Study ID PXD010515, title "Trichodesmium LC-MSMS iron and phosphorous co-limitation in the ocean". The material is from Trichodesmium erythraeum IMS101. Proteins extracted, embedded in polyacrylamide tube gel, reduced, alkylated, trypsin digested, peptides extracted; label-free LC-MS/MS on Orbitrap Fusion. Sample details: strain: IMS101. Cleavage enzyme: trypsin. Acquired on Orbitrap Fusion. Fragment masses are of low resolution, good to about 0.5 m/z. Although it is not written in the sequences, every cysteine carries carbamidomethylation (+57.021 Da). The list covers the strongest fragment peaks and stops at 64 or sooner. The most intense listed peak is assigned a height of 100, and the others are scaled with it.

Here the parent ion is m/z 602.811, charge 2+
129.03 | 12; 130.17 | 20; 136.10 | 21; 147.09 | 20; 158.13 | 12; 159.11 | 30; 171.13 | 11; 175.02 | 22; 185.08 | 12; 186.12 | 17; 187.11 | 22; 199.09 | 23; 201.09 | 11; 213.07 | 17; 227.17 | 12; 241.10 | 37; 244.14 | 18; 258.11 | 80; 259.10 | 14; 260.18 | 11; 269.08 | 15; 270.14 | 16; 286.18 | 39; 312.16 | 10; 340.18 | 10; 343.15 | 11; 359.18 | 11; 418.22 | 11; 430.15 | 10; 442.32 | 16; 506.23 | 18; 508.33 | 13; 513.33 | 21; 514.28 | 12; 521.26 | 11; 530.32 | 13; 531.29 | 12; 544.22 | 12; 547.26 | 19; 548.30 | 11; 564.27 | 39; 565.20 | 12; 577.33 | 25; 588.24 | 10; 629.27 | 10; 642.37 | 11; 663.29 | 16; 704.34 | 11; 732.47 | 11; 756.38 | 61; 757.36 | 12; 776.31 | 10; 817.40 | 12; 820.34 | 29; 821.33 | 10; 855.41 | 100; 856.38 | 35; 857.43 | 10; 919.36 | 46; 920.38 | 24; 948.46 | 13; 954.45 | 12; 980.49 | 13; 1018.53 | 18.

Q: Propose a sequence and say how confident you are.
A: WVVNEAALM[Oxidation]R
Confidence: confident

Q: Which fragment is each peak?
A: 258.11 = a2 | 919.36 = y8 | 286.18 = b2 | 820.34 = y7 | 577.33 = y5 | 920.38 = y8 iso1 | 175.02 = y1 | 506.23 = y4 | 1018.53 = y9 | 158.13 = y1-NH3 | 418.22 = y3-NH3 | 821.33 = y7 iso1

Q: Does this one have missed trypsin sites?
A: It has none.

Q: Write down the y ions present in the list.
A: y1, y4, y5, y7, y8 and y9.